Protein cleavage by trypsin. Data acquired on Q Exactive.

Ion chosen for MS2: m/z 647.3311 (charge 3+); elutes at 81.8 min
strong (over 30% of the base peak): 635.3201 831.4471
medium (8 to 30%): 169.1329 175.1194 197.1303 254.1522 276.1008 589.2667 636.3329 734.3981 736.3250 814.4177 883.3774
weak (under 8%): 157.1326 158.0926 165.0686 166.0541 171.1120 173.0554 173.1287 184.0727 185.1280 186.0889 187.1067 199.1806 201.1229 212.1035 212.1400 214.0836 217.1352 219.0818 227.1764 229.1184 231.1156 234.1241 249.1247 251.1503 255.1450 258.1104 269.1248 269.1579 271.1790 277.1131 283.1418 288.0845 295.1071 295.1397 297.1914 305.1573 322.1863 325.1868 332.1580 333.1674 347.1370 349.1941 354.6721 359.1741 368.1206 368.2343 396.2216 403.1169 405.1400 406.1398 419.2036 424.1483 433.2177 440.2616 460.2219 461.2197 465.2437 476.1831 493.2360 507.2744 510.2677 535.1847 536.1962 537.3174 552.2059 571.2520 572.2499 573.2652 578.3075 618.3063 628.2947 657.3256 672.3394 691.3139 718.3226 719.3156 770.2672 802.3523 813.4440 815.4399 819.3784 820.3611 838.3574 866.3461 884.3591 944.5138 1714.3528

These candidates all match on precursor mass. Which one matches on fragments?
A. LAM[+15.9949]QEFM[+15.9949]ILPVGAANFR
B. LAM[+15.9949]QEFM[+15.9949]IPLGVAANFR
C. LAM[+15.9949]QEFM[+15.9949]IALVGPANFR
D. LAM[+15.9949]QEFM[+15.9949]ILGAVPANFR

Select A (LAM[+15.9949]QEFM[+15.9949]ILPVGAANFR). Matched b and y ions per candidate: 14 for A, 12 for B, 10 for C and 11 for D.

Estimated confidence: secure
Peak assignments:
| m/z | ion |
|---|---|
| 175.1194 | y1 |
| 322.1863 | y2 |
| 507.2744 | y4 |
| 578.3075 | y5 |
| 635.3201 | y6 |
| 734.3981 | y7 |
| 831.4471 | y8 |
| 944.5138 | y9 |
| 185.1280 | b2 |
| 332.1580 | b3 |
| 460.2219 | b4 |
| 589.2667 | b5 |
| 736.3250 | b6 |
| 883.3774 | b7 |
| 158.0926 | y1-NH3 |
| 305.1573 | y2-NH3 |
| 419.2036 | y3-NH3 |
| 618.3063 | y6-NH3 |
| 814.4177 | y8-NH3 |
| 396.2216 | b4-CH4SO |
| 571.2520 | b5-H2O |
| 672.3394 | b6-CH4SO |
| 718.3226 | b6-H2O |
| 719.3156 | b6-NH3 |
| 866.3461 | b7-NH3 |
| 157.1326 | a2 |
| 169.1329 | int. PV-CO |
| 186.0889 | int. AN |
| 197.1303 | int. PV |
| 199.1806 | int. IL-CO |
| 219.0818 | int. AM[+15.9949] |
| 227.1764 | int. IL |
| 254.1522 | int. PVG |
| 258.1104 | int. QE |
| 276.1008 | int. M[+15.9949]Q |
| 325.1868 | int. PVGA |
| 347.1370 | int. AM[+15.9949]Q |
| 476.1831 | int. AM[+15.9949]QE |
| 510.2677 | int. PVGAAN |